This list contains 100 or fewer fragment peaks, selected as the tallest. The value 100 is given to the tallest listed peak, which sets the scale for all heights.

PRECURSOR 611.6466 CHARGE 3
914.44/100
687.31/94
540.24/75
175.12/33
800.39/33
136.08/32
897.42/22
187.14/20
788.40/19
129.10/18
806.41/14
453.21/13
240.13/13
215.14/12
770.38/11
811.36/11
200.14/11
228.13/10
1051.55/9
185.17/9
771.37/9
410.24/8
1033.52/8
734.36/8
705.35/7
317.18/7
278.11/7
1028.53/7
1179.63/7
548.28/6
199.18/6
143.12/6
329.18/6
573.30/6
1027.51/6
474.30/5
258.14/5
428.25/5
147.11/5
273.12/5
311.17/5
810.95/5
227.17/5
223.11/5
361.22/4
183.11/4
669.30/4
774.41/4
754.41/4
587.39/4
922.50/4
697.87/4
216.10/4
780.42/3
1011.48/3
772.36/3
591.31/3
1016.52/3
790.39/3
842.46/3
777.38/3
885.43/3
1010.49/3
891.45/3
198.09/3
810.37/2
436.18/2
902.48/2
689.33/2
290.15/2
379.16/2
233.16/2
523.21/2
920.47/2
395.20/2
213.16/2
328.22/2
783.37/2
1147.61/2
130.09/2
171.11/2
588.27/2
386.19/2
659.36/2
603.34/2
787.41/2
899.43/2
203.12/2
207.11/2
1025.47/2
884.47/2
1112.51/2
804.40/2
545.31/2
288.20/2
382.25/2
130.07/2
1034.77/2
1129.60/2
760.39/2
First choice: EKAVYNTLNLFSYDR
Est. probability: 99%
Runners-up: n/a
Formula: C83H125N21O26; Calculated monoisotopic mass: 1831.9105 Da; Mass error: +4.1 ppm; Intensity explained: 68%; Measured neutral mass: 1831.918 Da
Fragment ions:
y1 175.12
y2 290.15
y3 453.21
y4 540.24
y5 687.31
y6 800.39
y7 914.44
y8 1027.51
y13(2+) 788.40
b2 258.14
b3 329.18
b4 428.25
b5 591.31
b6 705.35
b7 806.41
b9 1033.52
y2-NH3 273.12
y3-NH3 436.18
y4-NH3 523.21
y5-H2O 669.30
y6-NH3 783.37
y7-NH3 897.42
y8-NH3 1010.49
b2-H2O 240.13
b3-H2O 311.17
b4-H2O 410.24
b5-H2O 573.30
b10-NH3 1129.60
internal AV-CO 143.12
internal AV 171.11
internal NT-H2O 198.09
internal KA 200.14
internal NT 216.10
internal LN 228.13
internal YN 278.11
internal YNT 379.16
immonium Y 136.08
Likely also present: TLLLSQKEDGYLLVSR (3+, m/z 612.35): b2 215.14, b3 328.22, y3 361.22, y4 474.30, y8 922.50, y10 1179.63

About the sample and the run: The biological material was derived from Sordaria macrospora. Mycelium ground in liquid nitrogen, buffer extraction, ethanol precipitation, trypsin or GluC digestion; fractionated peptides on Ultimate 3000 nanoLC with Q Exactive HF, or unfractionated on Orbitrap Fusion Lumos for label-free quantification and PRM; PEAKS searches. The peptides result from digestion with trypsin.